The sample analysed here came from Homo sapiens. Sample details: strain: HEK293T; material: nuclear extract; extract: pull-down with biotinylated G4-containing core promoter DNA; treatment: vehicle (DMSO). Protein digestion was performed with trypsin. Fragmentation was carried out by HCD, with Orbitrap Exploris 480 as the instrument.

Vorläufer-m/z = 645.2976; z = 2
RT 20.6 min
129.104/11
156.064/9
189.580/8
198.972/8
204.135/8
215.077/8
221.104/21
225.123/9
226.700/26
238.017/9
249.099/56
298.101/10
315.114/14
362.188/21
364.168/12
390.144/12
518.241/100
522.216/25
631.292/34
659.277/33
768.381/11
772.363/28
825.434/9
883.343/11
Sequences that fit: {"(pyro)-QHIC(cam)HIPGC(cam)GK": 0.99}
Modified residues: cyclisation to pyroglutamate on the N-terminus, carbamidomethylation on C4 and carbamidomethylation on C9; Elemental formula: C54H84N18O15S2; Precursor mass error: +0.1 ppm; Matched intensity: 71%; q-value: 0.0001; Protein: Transcription factor Sp3 (SP3, Q02447); Species: Homo sapiens; Order not fixed by the main ion series: Q1-H2, P7-G8, G10-K11
Annotated peaks:
204.135,y2
364.168,y3
518.241,y5
768.381,y7
249.099,b2
362.188,b3
522.216,b4
659.277,b5
772.363,b6
129.104,y1-H2O
221.104,a2
298.101,int C(cam)H
315.114,int PGC(cam)